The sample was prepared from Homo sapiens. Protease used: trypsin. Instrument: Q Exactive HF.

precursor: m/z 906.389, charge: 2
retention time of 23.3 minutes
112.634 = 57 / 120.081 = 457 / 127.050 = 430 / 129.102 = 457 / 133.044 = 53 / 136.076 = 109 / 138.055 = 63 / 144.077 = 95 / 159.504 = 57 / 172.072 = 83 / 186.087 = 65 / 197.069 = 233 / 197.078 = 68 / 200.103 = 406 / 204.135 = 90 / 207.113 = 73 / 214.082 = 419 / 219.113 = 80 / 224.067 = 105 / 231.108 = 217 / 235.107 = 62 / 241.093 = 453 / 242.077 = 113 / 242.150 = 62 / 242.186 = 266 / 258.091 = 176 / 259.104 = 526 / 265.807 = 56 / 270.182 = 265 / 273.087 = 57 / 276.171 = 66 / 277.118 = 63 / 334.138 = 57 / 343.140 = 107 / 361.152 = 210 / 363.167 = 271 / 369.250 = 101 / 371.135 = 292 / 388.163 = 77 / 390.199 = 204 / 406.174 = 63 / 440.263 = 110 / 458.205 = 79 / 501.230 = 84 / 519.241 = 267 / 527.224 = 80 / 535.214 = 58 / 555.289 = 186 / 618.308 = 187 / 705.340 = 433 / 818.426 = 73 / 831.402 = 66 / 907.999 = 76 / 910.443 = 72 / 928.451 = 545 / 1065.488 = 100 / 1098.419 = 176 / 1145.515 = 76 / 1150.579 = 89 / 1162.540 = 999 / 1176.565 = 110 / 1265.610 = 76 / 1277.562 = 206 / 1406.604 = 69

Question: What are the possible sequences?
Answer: [Carbamidomethyl]-NSFEDPC[Carbamidomethyl]SLSVENEK - strong, 85%; else none of these - very weak, 15%

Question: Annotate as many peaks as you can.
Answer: 390.199 y(3)+ | 519.241 y(4)+ | 618.308 y(5)+ | 705.340 y(6)+ | 818.426 y(7)+ | 1065.488 y(9)+ | 1162.540 y(10)+ | 1277.562 y(11)+ | 1406.604 y(12)+ | 172.072 b(1)+ | 259.104 b(2)+ | 406.174 b(3)+ | 535.214 b(4)+ | 129.102 y(1)-H2O+ | 501.230 y(4)-H2O+ | 1145.515 y(10)-NH3+ | 241.093 b(2)-H2O+ | 242.077 b(2)-NH3+ | 388.163 b(3)-H2O+ | 144.077 a(1)+ | 231.108 a(2)+ | 207.113 int. SF-CO | 235.107 int. SF | 258.091 int. PC[Carbamidomethyl] | 277.118 int. FE | 361.152 int. C[Carbamidomethyl]SL | 458.205 int. PC[Carbamidomethyl]SL | 120.081 immonium F | 133.044 immonium C(cam)

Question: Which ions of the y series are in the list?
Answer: y3, y4, y5, y6, y7, y9, y10, y11 and y12.

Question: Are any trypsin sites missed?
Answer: Missed sites: 0.

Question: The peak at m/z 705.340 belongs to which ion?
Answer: m/z 705.340 corresponds to y(6)+, i.e. the last 6 residues (SVENEK), charge 1+.

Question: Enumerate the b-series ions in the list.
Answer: b1, b2, b3 and b4.